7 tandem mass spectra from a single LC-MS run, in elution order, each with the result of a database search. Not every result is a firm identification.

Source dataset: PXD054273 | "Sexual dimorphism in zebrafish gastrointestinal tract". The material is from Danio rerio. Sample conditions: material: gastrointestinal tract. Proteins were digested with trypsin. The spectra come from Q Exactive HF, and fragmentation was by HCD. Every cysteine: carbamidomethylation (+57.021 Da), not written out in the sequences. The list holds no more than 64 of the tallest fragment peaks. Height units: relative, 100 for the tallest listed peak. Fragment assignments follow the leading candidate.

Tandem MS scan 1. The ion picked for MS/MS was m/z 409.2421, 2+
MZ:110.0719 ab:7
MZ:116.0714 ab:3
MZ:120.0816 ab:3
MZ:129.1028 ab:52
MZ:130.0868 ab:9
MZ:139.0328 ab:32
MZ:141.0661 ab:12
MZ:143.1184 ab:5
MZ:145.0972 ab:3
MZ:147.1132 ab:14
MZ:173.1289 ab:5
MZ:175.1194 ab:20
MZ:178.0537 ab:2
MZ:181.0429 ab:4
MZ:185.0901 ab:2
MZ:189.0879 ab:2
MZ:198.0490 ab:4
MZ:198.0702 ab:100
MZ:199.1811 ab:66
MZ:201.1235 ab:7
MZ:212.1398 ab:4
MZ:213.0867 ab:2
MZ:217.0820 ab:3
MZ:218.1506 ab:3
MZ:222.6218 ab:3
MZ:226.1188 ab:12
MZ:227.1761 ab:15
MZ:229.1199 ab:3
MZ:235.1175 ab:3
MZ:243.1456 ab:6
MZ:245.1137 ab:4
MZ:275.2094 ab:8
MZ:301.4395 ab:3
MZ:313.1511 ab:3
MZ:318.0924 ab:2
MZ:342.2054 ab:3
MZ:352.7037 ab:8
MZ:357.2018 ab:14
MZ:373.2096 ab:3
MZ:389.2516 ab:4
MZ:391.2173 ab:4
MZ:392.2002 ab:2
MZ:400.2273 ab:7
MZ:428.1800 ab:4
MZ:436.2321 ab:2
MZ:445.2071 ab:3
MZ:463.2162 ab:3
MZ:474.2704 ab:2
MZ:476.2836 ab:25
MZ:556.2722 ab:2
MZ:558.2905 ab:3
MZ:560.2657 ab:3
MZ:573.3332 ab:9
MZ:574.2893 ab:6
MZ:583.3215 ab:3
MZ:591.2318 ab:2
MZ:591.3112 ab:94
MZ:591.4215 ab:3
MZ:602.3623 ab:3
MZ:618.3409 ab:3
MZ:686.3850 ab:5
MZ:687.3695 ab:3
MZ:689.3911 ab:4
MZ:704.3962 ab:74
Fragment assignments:
129.1028,y1-H2O
130.0868,y1-NH3
147.1132,y1
199.1811,a2
201.1235,int(LD-CO)
227.1761,b2
229.1199,int(LD)
243.1456,int(NK)
275.2094,y2
342.2054,b3
352.7037,y6++
389.2516,y3
445.2071,int(DSNK)
476.2836,y4
574.2893,y5-NH3
591.3112,y5
686.3850,y6-H2O
687.3695,y6-NH3
704.3962,y6
Best candidate: ILDSNKK
Posterior probability: 0.95
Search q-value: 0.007
Observed mass: 816.470 Da

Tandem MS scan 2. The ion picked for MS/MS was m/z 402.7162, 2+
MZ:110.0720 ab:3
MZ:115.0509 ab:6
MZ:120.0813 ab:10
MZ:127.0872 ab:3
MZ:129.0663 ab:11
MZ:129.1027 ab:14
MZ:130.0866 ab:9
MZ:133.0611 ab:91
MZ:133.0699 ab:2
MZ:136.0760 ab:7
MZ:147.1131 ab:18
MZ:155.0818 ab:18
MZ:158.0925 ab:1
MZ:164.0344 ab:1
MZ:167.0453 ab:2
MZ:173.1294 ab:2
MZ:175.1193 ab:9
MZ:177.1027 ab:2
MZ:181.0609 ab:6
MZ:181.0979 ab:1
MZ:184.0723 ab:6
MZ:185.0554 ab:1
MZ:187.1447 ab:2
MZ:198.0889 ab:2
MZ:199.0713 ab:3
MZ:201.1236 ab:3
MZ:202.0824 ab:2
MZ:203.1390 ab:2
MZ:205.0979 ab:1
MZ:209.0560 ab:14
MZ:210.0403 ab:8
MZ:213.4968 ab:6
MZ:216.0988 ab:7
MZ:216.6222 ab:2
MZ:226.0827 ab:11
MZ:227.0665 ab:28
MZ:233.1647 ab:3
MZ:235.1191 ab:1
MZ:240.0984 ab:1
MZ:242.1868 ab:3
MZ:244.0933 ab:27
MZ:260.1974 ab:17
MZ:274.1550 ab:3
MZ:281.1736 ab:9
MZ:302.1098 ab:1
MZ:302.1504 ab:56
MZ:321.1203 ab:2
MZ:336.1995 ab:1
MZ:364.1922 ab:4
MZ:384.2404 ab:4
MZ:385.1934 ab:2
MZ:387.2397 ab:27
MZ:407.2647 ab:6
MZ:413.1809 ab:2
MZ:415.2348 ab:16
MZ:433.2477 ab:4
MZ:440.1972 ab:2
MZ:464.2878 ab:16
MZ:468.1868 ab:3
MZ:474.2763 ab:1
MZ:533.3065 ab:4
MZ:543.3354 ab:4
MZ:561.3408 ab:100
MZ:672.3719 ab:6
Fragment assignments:
120.0813,imm. F
127.0872,int(PG-CO)
129.1027,y1-H2O
130.0866,y1-NH3
147.1131,y1
155.0818,int(PG)
177.1027,int(GF-CO)
205.0979,int(GF)
216.0988,a2
226.0827,b2-H2O
227.0665,b2-NH3
242.1868,y2-H2O
244.0933,b2
260.1974,y2
281.1736,y5++
302.1504,int(PGF)
407.2647,y3
415.2348,int(PGFI)
464.2878,y4
561.3408,y5
672.3719,y6-NH3
Best candidate: DQPGFIK
Posterior probability: 0.90
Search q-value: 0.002
Observed mass: 803.418 Da

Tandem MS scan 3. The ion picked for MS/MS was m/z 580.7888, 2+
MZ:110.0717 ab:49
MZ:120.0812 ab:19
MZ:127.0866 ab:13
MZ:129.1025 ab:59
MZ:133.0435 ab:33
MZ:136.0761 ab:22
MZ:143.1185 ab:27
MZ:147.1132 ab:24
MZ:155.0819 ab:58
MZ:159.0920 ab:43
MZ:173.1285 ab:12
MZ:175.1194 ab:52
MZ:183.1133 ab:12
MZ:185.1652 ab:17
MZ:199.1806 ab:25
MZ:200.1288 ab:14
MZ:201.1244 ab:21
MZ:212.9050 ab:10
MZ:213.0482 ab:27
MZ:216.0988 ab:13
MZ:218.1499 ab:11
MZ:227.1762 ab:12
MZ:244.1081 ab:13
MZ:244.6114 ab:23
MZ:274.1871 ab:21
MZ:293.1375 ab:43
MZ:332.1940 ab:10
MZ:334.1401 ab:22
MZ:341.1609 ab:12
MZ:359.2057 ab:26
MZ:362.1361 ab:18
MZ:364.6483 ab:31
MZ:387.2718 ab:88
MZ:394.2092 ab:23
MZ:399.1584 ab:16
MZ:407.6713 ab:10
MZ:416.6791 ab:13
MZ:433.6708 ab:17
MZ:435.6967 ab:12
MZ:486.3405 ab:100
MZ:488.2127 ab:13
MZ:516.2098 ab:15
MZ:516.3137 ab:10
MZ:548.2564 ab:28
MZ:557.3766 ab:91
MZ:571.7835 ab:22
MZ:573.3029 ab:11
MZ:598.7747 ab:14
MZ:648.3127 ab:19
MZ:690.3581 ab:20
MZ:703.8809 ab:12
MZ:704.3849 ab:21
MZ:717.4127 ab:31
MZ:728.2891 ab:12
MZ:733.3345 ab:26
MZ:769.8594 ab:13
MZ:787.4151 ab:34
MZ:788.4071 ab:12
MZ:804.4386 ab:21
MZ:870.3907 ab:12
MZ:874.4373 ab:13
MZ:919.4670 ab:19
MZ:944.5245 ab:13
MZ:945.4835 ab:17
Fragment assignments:
120.0812,imm. F
175.1194,y1
216.0988,b2
359.2057,y3
394.2092,y7++
571.7835,precursor-H2O++
690.3581,y6
787.4151,y7
874.4373,y8
945.4835,y9
Best candidate: QSASPPSFSPR
Posterior probability: 0.80
Alternatives: anything else - 0.20
Observed mass: 1159.563 Da

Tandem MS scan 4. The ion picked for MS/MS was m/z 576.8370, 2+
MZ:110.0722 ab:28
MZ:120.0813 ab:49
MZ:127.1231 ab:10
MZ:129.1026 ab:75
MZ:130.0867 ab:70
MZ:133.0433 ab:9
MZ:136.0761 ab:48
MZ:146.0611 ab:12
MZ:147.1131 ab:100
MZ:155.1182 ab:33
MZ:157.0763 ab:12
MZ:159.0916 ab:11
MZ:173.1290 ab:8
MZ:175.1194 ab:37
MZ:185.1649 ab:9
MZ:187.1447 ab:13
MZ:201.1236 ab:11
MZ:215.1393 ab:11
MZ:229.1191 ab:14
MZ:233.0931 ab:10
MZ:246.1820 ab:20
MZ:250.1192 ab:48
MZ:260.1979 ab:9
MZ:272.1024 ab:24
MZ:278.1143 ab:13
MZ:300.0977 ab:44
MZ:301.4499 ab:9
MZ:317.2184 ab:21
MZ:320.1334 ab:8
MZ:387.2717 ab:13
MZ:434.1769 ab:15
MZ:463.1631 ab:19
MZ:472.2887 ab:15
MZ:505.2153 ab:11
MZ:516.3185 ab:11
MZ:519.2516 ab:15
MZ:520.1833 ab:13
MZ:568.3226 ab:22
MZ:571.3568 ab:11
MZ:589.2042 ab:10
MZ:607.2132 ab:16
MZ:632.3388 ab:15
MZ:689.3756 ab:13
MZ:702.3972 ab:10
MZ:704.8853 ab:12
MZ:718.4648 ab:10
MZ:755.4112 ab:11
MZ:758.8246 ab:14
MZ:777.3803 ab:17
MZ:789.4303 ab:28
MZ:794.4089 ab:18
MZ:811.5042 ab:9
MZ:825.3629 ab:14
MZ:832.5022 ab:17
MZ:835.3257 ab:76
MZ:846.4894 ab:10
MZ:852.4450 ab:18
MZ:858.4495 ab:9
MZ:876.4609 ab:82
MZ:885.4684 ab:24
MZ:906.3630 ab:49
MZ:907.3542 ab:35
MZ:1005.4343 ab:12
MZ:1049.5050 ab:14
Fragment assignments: -
Best candidate: no confident match
Observed mass: 1151.659 Da

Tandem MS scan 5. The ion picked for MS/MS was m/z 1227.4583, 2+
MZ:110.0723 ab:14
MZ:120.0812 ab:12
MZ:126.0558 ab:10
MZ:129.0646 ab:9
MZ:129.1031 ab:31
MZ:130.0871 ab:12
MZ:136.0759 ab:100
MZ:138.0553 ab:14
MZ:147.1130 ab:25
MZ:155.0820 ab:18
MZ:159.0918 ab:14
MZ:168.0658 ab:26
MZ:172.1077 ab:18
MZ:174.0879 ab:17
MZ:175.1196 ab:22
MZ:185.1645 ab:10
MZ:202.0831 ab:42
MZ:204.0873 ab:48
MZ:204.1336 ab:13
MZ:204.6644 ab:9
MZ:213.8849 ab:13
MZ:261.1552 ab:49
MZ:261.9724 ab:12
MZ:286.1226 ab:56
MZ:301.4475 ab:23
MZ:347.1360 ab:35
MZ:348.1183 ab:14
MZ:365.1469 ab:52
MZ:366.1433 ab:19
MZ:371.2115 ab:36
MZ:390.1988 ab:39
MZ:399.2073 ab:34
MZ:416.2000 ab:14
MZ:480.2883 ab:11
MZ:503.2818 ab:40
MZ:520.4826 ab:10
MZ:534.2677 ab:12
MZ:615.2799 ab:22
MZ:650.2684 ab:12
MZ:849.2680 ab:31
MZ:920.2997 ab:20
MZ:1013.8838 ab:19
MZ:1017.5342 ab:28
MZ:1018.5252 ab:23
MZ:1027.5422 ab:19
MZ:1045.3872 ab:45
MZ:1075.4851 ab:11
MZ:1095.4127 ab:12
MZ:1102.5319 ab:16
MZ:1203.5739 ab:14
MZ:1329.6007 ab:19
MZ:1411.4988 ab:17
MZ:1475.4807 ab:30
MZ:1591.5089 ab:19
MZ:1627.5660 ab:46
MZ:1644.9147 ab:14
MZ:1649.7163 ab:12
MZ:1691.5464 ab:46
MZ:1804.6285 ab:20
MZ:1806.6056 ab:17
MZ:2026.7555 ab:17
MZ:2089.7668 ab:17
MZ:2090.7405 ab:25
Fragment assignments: -
Best candidate: unidentified
Observed mass: 2452.902 Da

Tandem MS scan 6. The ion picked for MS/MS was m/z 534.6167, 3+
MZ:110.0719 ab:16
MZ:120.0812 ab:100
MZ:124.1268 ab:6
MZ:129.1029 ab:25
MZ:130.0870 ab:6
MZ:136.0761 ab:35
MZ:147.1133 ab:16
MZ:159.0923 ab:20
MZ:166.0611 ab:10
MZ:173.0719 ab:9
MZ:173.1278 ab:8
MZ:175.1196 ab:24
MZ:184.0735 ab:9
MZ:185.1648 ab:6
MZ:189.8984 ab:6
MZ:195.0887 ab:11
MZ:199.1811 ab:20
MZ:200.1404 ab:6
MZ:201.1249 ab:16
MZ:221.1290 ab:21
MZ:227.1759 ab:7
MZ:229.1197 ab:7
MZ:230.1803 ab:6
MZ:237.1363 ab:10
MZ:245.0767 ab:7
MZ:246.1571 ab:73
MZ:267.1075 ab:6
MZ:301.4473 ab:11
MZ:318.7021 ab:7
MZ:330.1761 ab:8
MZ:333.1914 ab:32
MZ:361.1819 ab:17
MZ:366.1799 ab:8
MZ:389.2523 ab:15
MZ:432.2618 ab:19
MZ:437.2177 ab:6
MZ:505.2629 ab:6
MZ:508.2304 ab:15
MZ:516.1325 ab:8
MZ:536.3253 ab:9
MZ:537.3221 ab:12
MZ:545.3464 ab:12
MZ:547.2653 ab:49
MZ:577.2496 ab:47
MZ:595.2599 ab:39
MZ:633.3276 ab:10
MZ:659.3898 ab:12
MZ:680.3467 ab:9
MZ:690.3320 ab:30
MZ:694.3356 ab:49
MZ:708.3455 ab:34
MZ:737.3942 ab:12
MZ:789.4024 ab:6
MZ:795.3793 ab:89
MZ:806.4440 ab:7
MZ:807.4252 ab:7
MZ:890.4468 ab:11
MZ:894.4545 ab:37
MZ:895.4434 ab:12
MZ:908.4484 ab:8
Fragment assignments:
120.0812,imm. F
129.1029,y1-H2O
130.0870,y1-NH3
136.0761,imm. Y
147.1133,y1
159.0923,imm. W
333.1914,y2
389.2523,b3
432.2618,y3
545.3464,y4
633.3276,b5
659.3898,y5
Best candidate: FKIDEYFNIVWK
Posterior probability: 0.98
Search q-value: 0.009
Observed mass: 1600.828 Da
Apparently also in the isolation window: GHGAGGASIVTFWDAR (3+, m/z 534.60): y1 175.1196, b2 195.0887, y2 246.1571, y3 361.1819, b7 508.2304, y4 547.2653, b8 595.2599, y5 694.3356, b9 708.3455, y6 795.3793, y7 894.4545

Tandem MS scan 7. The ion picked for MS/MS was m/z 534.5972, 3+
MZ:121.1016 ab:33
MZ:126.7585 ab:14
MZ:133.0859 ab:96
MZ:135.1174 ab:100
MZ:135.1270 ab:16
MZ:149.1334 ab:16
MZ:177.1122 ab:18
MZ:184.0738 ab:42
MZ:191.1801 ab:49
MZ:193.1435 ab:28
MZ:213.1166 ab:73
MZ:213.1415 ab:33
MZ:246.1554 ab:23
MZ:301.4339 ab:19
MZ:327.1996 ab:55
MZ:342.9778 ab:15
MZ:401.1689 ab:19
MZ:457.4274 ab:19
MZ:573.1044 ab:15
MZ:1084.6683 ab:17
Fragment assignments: -
Best candidate: unidentified
Observed mass: 1600.770 Da